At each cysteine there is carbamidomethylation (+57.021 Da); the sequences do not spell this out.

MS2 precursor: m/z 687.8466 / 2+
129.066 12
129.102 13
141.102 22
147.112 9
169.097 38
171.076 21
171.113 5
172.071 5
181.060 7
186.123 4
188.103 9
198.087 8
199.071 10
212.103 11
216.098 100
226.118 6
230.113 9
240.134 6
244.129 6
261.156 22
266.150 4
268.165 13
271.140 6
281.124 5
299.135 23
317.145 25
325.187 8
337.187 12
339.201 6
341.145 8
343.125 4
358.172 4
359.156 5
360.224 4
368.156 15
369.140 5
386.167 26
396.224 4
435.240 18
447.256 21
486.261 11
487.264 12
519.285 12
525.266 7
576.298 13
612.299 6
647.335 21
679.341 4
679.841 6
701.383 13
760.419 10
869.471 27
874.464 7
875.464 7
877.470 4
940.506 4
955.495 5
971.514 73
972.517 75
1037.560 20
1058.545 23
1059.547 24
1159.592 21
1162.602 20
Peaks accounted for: 147.112 = y(1) | 261.156 = y(2) | 360.224 = y(3) | 447.256 = y(4) | 576.298 = y(5) | 647.335 = y(6) | 760.419 = y(7) | 874.464 = y(8) | 971.514 = y(9) | 486.261 = y(9) 2+ | 1058.545 = y(10) | 1159.592 = y(11) | 216.098 = b(2) | 317.145 = b(3) | 129.102 = y(1)-H2O | 244.129 = y(2)-NH3 | 198.087 = b(2)-H2O | 199.071 = b(2)-NH3 | 299.135 = b(3)-H2O | 386.167 = b(4)-H2O | 188.103 = a(2) | 212.103 = internal-PN | 325.187 = internal-PNL | 396.224 = internal-PNLA | 525.266 = internal-PNLAE | 612.299 = internal-PNLAES | 875.464 = y(8) iso1 | 972.517 = y(9) iso1 | 1059.547 = y(10) iso1
Sequence: TNTSPNLAESVNK, probability 0.99
Mods: none | Theoretical neutral mass: 1373.6787 Da | Matched intensity: 62% | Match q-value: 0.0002 | Order taken from the database: T1-N2

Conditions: The proteins were cleaved with trypsin. Peptides were fragmented with HCD and the spectra were recorded on Orbitrap Fusion.